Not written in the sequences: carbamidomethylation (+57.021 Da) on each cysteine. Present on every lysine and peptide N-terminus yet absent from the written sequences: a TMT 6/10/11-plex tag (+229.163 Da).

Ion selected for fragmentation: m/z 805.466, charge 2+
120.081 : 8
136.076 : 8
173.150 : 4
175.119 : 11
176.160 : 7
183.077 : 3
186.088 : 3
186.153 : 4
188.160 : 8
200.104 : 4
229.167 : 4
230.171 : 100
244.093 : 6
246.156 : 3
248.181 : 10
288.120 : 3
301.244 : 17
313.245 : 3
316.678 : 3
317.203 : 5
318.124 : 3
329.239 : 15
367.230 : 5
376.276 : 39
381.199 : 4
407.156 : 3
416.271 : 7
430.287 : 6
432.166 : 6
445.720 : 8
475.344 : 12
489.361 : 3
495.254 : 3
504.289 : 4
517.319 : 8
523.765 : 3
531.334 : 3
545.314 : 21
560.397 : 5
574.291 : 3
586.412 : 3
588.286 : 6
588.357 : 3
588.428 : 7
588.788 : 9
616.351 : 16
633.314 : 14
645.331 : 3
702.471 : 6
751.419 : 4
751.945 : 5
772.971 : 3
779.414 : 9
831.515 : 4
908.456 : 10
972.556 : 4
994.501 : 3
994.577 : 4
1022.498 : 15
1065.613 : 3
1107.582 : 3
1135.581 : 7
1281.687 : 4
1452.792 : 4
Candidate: VSEAYENLVK
ID confidence: 99%
Monoisotopic mass: 1608.9129 Da
Backbone bonds with an ion: 9 of 9
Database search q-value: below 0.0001
Order not fixed by the main ion series: none
Ions assigned:
136.076 imm. Y
230.171 tag ion
244.093 internal EN
288.120 internal SEA
301.244 a1
329.239 b1
376.276 y1
407.156 internal YEN
416.271 b2
475.344 y2
517.319 a3
545.314 b3
588.357 a4
588.428 y3
616.351 b4
702.471 y4
751.419 a5
779.414 b5
831.515 y5
908.456 b6
994.501 a7
994.577 y6
1022.498 b7
1065.613 y7
1107.582 a8
1135.581 b8
1281.687 y9

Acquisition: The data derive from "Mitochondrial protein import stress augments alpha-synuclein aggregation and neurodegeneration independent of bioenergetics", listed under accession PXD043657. The sample material stems from Mus musculus. Sample conditions: material: spinal cord, Triton X-100 insoluble fraction; extract: 0.5% Triton X-100 insoluble fraction. Protease used: trypsin. Spectra were acquired on Orbitrap Fusion Lumos.